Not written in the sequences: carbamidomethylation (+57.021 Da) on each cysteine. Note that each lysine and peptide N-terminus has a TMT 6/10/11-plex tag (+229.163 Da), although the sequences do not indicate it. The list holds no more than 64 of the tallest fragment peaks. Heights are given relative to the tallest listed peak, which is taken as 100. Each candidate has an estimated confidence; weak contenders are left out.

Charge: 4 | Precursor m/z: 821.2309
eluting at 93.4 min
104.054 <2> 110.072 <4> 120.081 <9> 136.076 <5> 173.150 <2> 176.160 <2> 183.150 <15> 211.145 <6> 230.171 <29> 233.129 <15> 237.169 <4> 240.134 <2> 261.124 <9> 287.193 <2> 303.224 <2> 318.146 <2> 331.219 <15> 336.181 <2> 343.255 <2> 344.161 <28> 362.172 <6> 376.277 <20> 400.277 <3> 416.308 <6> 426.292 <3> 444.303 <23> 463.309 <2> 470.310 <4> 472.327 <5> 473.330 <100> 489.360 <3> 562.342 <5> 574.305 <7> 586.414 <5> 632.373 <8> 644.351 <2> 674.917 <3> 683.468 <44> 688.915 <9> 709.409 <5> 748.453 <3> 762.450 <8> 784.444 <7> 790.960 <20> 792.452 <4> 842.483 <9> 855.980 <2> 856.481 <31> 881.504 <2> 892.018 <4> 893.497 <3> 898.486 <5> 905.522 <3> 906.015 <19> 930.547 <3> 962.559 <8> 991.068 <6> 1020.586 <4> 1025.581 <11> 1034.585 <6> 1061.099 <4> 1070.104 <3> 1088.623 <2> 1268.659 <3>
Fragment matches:
376.277	y1
473.330	y2
237.169	y2^2
586.414	y3
683.468	y4
331.219	b1
444.303	b2
632.373	b7^2
688.915	b8^2
762.450	b9^2
790.960	b10^2
856.481	b11^2
906.015	b12^2
962.559	b13^2
991.068	b14^2
1034.585	b15^2
1070.104	b16^2
426.292	b2-H2O
1025.581	b15-H2O^2
1061.099	b16-H2O^2
303.224	a1
416.308	a2
183.150	int(IP-CO)
211.145	int(IP)
233.129	int(PY-CO)
261.124	int(PY)
344.161	int(PYT-H2O)
362.172	int(PYT)
104.054	Imm-M
120.081	Imm-F
136.076	Imm-Y
230.171	whole tag
Leading candidate: TIPYSDKLFGMVLGSAPYTVPLPK, 0.99
Chemical formula: C147[13C]12H252N29[15N]3O39S
Mass error: +5.8 ppm
Share of listed intensity explained: 81%
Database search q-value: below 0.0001
Protein's organism: Mus musculus
Neutral mass: 3280.894 Da

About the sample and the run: Sampled organism(s): Mus musculus. Recorded for this sample: material: skeletal muscle. The sample was digested using trypsin. Which instrument? Q Exactive HF.